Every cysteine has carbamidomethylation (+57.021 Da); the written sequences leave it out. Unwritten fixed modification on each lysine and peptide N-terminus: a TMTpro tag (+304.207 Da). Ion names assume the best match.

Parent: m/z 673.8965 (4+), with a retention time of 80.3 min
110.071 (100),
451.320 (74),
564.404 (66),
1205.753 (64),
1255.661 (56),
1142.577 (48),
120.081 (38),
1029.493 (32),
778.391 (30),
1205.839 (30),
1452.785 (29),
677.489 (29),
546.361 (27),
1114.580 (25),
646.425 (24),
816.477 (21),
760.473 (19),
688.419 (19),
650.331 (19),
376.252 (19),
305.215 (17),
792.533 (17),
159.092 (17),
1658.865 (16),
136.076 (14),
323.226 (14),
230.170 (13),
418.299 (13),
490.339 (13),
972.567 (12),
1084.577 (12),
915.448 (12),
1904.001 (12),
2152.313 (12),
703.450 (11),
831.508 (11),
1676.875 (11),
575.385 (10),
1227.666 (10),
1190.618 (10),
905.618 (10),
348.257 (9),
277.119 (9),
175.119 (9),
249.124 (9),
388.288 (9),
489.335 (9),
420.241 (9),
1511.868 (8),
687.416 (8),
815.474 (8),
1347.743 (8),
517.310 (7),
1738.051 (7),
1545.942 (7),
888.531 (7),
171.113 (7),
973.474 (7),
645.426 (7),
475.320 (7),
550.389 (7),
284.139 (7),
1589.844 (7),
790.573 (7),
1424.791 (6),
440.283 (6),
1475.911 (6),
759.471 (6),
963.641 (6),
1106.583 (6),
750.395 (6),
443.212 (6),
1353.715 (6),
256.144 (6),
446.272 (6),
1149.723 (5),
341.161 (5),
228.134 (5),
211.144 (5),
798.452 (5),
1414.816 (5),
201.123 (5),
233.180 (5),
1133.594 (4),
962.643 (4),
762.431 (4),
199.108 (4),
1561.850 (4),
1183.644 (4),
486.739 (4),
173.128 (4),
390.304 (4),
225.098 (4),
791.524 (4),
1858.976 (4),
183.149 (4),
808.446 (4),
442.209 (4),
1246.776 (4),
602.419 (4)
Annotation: 110.071 -> immonium H | 451.320 -> y1 | 564.404 -> y2 | 1255.661 -> b9 | 1142.577 -> b8 | 1029.493 -> b7 | 778.391 -> b4 | 677.489 -> y3 | 1114.580 -> a8 | 650.331 -> b3 | 305.215 -> cleaved tag | 915.448 -> b5 | 1227.666 -> a9 | 420.241 -> b1 | 790.573 -> y4 | 750.395 -> a4 | 228.134 -> int(GGL) | 486.739 -> b6(2+)
Peptide: DTEQHGGLIPVHSLNLLLK [0.99]
Formula: C109[13C]14H204N28[15N]4O34 | Explained intensity: 40% | Backbone bonds with an ion: 12 of 18 | Precursor neutral mass: 2691.557 Da | Order taken from the database: T2-E3, P10-N15
Likely co-fragmented peptide: ALGVGGAGCGVQGLASLAR, 3+, precursor 673.38. Ions: 175.119 -> y1 | 446.272 -> y4 | 489.335 -> b2 | 517.310 -> y5 | 546.361 -> b3 | 645.426 -> b4 | 687.416 -> y7 | 759.471 -> b6 | 815.474 -> y8

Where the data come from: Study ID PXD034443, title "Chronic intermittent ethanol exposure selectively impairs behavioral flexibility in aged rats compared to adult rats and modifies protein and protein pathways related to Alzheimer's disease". The sample originates from Rattus norvegicus. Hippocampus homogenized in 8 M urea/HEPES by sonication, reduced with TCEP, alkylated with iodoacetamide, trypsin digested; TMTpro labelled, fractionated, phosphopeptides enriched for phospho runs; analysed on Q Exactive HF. Sample details: material: hippocampus; time: young adult (8 weeks old at start); tmt mix: ethanol gavage and water gavage rats; fraction: 12. Proteins were subjected to digestion with trypsin. The instrument used was Q Exactive HF.